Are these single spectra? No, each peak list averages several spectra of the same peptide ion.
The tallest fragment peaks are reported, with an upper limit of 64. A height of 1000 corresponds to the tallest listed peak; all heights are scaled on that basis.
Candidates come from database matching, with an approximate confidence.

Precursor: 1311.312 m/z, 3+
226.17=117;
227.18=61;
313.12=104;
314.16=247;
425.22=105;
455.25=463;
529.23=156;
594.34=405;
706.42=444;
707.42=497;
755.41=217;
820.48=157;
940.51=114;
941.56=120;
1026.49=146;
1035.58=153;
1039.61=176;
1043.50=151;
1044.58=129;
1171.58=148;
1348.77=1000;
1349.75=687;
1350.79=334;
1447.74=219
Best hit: NQAAAM[+15.9949]GGNVIYGISSPSQGMLSSFVPTDSQIIGQVYK (55%)
Marked peaks: b2-NH3+ 226.17, b3+ 314.16, y5+ 594.34, y6+ 707.42, y7+ 820.48, y17++ 941.56, y9+ 1035.58, b11+ 1043.50, y12+ 1348.77, y12+ 13C 1349.75, y13+ 1447.74

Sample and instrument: Species sampled: Escherichia coli. Fragmented by HCD. Fragment masses are of low resolution, good to about 0.5 m/z.